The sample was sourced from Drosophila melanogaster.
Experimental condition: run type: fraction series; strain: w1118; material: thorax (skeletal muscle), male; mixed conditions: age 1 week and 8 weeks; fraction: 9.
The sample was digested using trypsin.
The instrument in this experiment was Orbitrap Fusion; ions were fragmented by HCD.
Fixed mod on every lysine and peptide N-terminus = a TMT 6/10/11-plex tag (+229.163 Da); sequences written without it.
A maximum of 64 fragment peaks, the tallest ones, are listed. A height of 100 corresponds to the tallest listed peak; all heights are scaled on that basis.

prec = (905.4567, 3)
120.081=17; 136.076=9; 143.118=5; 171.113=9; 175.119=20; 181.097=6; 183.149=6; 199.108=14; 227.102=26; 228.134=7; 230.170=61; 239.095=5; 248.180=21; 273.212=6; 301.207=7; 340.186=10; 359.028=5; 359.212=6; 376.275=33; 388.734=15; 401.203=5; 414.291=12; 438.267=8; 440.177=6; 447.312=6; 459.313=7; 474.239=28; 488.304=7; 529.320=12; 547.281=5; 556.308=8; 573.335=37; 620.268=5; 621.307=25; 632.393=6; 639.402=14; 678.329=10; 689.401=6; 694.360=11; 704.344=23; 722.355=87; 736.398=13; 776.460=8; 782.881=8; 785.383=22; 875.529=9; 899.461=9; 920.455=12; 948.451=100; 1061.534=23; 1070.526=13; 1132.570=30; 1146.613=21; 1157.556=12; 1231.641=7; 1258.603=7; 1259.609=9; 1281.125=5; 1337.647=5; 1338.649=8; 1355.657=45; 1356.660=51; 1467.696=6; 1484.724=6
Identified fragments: 175.119 (y1) | 573.335 (y5) | 736.398 (y6) | 899.461 (y7) | 1070.526 (y9) | 1157.556 (y10) | 1258.603 (y11) | 1355.657 (y12) | 678.329 (y12(2+)) | 359.212 (b1) | 474.239 (b2) | 621.307 (b3) | 722.355 (b4) | 948.451 (b6) | 1061.534 (b7) | 1132.570 (b8) | 1231.641 (b9) | 556.308 (y5-17) | 1337.647 (y12-18) | 704.344 (b4-18) | 694.360 (a4) | 920.455 (a6) | 143.118 (int. AV-28) | 171.113 (int. AV) | 181.097 (int. TP-18) | 199.108 (int. TP) | 227.102 (int. PE) | 228.134 (int. VQ) | 340.186 (int. PEL) | 620.268 (int. PTSGNY) | 120.081 (immonium F) | 136.076 (immonium Y) | 230.170 (intact tag) | 1259.609 (y11+i) | 1338.649 (y12-18+i) | 1356.660 (y12+i)
Peptide call: EDFTPELAVQPTSGNYYPITSR (prob. 0.99)
Mods: only the fixed ones; Theoretical neutral mass: 2713.3438 Da; Precursor mass error: +1.6 ppm; Bonds covered: 16 of 21; Taxon: Drosophila melanogaster; Observed mass: 2713.348 Da; Residues the ladder does not order: P5-E6, G14-N15, P18-S21